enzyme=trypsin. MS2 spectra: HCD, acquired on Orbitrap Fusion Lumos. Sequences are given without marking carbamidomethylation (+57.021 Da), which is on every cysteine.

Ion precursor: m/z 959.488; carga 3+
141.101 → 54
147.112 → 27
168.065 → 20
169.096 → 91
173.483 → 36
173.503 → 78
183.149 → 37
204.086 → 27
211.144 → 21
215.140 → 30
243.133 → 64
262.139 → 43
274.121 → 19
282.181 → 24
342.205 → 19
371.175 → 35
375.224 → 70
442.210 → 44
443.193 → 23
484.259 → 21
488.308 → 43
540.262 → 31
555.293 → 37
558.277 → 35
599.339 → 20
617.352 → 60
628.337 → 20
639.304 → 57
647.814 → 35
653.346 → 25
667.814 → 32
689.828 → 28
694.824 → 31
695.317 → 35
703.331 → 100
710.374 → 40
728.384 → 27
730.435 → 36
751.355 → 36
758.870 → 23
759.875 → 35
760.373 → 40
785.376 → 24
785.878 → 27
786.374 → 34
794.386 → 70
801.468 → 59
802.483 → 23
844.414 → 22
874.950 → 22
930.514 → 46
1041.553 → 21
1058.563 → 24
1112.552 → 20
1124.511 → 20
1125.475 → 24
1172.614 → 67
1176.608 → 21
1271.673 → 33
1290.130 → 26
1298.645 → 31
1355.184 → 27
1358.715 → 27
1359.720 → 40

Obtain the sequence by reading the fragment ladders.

The neutral mass calculated from the precursor m/z 959.488 and charge 3+ is 2875.442 Da.

y ions: C-terminus first, starting mass water plus a proton (19.018):
y1 147.112: +128.094 = K
y2 262.139: +115.027 = D
y3 375.224: +113.085 = L/I
y4 488.308: +113.084 = L/I
y5 617.352: +129.044 = E
y6 730.435: +113.083 = L/I
y7 801.468: +71.033 = A
y8 930.514: +129.046 = E
y9 1058.563: +128.049 = Q
y10 1172.614: +114.051 = N
y11 1271.673: +99.059 = V
y12 1358.715: +87.042 = S
The gap from the last y ion to the whole peptide (MH+) is 1517.73, which corresponds to a stretch of undetermined residues

b ladder (N-terminus first), start = proton (1.007):
b2 169.096: +168.089 = tentatively A + P, order unknown
b3 282.181: +113.085 = L/I
b4 442.210: +160.029 = C(+57.02)
b5 555.293: +113.083 = L/I

From b 555.293, y 1358.715 and the neutral mass: 963.45 = a stretch of undetermined residues

Sequence with mass gaps: [168.089 Da]LCL[963.45 Da]SVNQEALELLDK. L stands for leucine or isoleucine, which have the same mass.

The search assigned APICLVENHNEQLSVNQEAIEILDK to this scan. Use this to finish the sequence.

AP accounts for the 168.089 gap (calc. 168.090).
VENHNEQL accounts for the 963.45 gap (calc. 963.441).
Its calculated mass is 2875.439 Da, and the precursor gives 2875.442.

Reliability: confident
Interpreted peaks: 703.33: b12++, 169.10: b2, 375.22: y3, 794.39: b14-H2O++, 1172.61: y10, 243.13: internal IE, 617.35: y5, 801.47: y7, 639.30: b11++, 141.10: a2, 930.51: y8, 442.21: b4, 262.14: y2, 488.31: y4, 1359.72: y12 isotope, 760.37: b13++ isotope, 555.29: b5, 183.15: internal PI-CO, 730.44: y6, 751.36: b13-NH3++, 759.88: b13++, 371.18: internal PIC, 1271.67: y11, 694.82: b12-NH3++, 215.14: internal IE-CO, 147.11: y1, 1358.72: y12, 282.18: b3, 1058.56: y9, 844.41: b15-NH3++, 484.26: internal PICL, 1041.55: y9-NH3, 211.14: internal PI, 599.34: y5-H2O, 342.21: internal LVE, 274.12: internal IC